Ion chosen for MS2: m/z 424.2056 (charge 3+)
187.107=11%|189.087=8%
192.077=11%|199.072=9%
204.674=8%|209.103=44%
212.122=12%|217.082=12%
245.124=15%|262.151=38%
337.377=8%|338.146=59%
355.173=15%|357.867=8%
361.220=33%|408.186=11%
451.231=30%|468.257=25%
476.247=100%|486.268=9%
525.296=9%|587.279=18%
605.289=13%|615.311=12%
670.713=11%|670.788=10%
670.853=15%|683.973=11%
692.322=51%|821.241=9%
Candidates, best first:
* AHELQSEDVSR [99%]
Calculated mass: 1269.5949 Da; Precursor error: +0.0 ppm; Share of listed intensity explained: 71%; Cleavages seen: 8 of 10; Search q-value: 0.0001; Source protein: Protein MLP2 (MLP2, P40457); Precursor neutral mass: 1269.595 Da; Residues whose order the peaks leave open: A1-H2, S10-R11
Peak identities: 262.15 -> y2 +SR; 361.22 -> y3 +V; 476.25 -> y4 +D; 605.29 -> y5 +E; 692.32 -> y6 +S; 209.10 -> b2 +AH; 338.15 -> b3 +E; 451.23 -> b4 +L; 245.12 -> y2-NH3; 587.28 -> y5-H2O; 187.11 -> int. VS; 189.09 -> int. SE-CO; 199.07 -> int. SE-H2O; 217.08 -> int. SE

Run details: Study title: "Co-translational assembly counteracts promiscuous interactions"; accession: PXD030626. The origin of the sample is Saccharomyces cerevisiae. Recorded for this sample: material: affinity pull-down eluate. The protein sample was treated with trypsin for digestion. The experiment used Orbitrap Fusion Lumos as its mass spectrometer. The software merged each recognised isotope cluster into one peak at charge 1.